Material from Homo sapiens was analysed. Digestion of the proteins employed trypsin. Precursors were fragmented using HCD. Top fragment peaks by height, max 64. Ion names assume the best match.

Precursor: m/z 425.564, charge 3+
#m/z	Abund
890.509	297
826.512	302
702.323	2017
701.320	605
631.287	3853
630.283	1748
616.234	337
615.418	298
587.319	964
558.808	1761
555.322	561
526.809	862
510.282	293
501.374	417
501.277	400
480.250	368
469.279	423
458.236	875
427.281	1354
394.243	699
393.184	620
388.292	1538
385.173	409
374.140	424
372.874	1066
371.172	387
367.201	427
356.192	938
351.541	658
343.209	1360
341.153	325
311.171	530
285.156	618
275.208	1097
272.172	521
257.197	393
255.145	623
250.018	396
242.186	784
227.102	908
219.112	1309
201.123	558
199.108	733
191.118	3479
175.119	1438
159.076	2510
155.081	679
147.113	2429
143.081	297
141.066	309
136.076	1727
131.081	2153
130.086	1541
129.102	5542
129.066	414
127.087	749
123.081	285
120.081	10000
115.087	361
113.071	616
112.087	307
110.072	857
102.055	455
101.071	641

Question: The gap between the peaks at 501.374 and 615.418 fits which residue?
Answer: Observed difference: 114.044. Matching residue: asparagine (N). Residue mass: 114.043.

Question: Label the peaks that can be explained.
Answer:
147.113	y1
275.208	y2
388.292	y3
501.374	y4
615.418	y5
890.509	y7
510.282	y8²⁺
558.808	y9²⁺
372.874	y9³⁺
587.319	y10²⁺
159.076	b2
385.173	b4
129.102	y1-H2O
130.086	y1-NH3
257.197	y2-H2O
826.512	y7-CH4SO
501.277	y8-H2O²⁺
526.809	y9-CH4SO²⁺
555.322	y10-CH4SO²⁺
141.066	b2-H2O
131.081	a2
356.192	int. QNI
374.140	int. PEM[+15.9949]
469.279	int. QNIL
101.071	imm Q
102.055	imm E

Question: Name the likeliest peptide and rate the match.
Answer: TGPEM[+15.9949]QNILKK - firm, 99%